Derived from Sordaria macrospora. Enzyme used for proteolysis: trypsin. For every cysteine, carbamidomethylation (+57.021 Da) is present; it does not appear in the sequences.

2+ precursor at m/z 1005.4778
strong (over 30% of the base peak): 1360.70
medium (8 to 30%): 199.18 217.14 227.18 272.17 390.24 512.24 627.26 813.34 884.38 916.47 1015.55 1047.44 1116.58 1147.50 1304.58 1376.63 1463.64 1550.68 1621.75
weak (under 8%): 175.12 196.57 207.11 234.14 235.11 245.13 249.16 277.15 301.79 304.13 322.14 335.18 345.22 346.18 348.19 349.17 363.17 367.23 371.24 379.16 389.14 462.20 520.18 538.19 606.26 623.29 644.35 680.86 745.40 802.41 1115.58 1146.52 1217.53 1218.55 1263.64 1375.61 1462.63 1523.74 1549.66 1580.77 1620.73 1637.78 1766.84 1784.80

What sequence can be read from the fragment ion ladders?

Precursor at m/z 1005.4778 and 2+, hence neutral mass 2008.941 Da.

Here is the y series, read from the C-terminus and starting from water plus a proton (19.018):
y2 234.14: +215.12 = tentatively K + S, order unknown
y3 349.17: +115.03 = D
y4 512.24: +163.07 = Y
y5 627.26: +115.02 = D
y6 813.34: +186.08 = W
y7 884.38: +71.04 = A
y8 1047.44: +163.06 = Y
y9 1146.52: +99.08 = V
y11 1304.58: +158.06 = tentatively A + S, or G + T, order unknown
y12 1375.61: +71.03 = A
y13 1462.63: +87.02 = S
y14 1549.66: +87.03 = S
Delta mass, final y ion to intact peptide (MH+): 460.29 = a gap, not read here

b fragments, read from the N-terminus, starting with one proton (1.007):
b2 227.18: +226.17 = a gap consistent with L/I + L/I
b3 390.24: +163.06 = Y

Joining the ladders at b 390.24 and y 1549.66: 71.06 = A

That gives <gap 226.17>YASSA<gap 158.06>VYAWDYD<gap 215.12>; these steps do not settle the rest.

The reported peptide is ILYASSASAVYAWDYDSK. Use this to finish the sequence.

- IL: calculated 226.168, observed 226.17
- SA: calculated 158.069, observed 158.06
- SK: calculated 215.127, observed 215.12
Whole peptide: calculated 2008.942 Da, measured 2008.941.

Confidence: 0.99
Fragment annotation:
- 234.14: y2+
- 349.17: y3+
- 512.24: y4+
- 627.26: y5+
- 813.34: y6+
- 884.38: y7+
- 1047.44: y8+
- 1146.52: y9+
- 1217.53: y10+
- 1304.58: y11+
- 1375.61: y12+
- 1462.63: y13+
- 1549.66: y14+
- 1620.73: y15+
- 227.18: b2+
- 390.24: b3+
- 199.18: a2+
- 304.13: int(YAS-H2O)
- 322.14: int(YAS)
- 348.19: int(LYA)